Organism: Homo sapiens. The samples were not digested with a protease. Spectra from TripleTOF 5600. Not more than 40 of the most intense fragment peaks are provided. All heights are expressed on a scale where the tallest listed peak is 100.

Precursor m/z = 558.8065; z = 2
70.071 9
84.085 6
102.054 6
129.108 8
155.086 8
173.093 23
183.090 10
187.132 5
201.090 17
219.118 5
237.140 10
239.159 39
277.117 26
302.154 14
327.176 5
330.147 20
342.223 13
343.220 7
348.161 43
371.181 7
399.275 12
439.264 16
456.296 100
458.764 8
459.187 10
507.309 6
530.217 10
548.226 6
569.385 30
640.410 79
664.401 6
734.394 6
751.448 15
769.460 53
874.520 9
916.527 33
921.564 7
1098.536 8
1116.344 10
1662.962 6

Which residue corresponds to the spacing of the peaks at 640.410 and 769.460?
The gap amounts to 129.050; the matching residue is glutamate (E) at residue mass 129.043.

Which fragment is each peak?
y4+ (456.296), y5+ +I (569.385), y6+ +A (640.410), y7+ +E (769.460), y8+ +F (916.527), y8++ (458.764), b2+ +EA (201.090), b3+ +F (348.161), b5+ +EA (548.226), y4-NH3+ (439.264), y7-H2O+ (751.448), b3-H2O+ (330.147), b4-H2O+ (459.187), b5-H2O+ (530.217), a1+ (102.054), a2+ (173.093), int. FE (277.117)

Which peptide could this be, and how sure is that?
EAFEAIPRAL (99%)